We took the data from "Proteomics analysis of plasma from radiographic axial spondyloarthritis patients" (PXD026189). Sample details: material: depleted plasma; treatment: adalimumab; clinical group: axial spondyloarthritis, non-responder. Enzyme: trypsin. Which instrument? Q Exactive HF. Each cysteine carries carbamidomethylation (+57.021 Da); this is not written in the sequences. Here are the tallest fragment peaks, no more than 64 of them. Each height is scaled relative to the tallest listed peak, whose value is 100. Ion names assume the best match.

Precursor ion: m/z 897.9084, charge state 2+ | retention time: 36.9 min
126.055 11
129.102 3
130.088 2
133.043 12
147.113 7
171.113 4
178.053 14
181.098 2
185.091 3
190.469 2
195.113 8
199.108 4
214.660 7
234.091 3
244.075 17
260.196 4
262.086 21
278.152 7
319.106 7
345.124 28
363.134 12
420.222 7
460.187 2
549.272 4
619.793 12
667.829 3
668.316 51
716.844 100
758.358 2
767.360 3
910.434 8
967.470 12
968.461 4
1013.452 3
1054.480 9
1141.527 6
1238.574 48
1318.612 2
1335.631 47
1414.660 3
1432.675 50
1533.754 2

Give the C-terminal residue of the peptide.
It is lysine (K).

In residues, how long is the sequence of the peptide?
Length: 16 residues.

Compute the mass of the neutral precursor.
Taking the proton mass 1.00728 off the m/z and then multiplying by 2 gives 1793.802 Da.

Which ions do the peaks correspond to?
147.113 [y1] | 260.196 [y2] | 420.222 [y3] | 549.272 [y4] | 910.434 [y7] | 967.470 [y8] | 1054.480 [y9] | 1141.527 [y10] | 1238.574 [y11] | 619.793 [y11^2] | 1335.631 [y12] | 668.316 [y12^2] | 1432.675 [y13] | 716.844 [y13^2] | 1533.754 [y14] | 767.360 [y14^2] | 262.086 [b2] | 363.134 [b3] | 460.187 [b4] | 129.102 [y1-H2O] | 130.088 [y1-NH3] | 1318.612 [y12-NH3] | 1414.660 [y13-H2O] | 758.358 [y14-H2O^2] | 244.075 [b2-H2O] | 345.124 [b3-H2O] | 133.043 [a1] | 234.091 [a2] | 171.113 [int. TP-CO] | 181.098 [int. TP-H2O] | 185.091 [int. PS] | 195.113 [int. PP] | 199.108 [int. TP]

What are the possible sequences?
1. CTTPPPSSGPTYQ(+0.98)CLK (firm, 99%)

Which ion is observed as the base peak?
Identity of m/z 716.844: y13^2 - the last 13 residues (PPPSSGPTYQCLK), charge 2+.

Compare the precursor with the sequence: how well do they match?
Computed m/z 897.9055, giving +3.2 ppm error.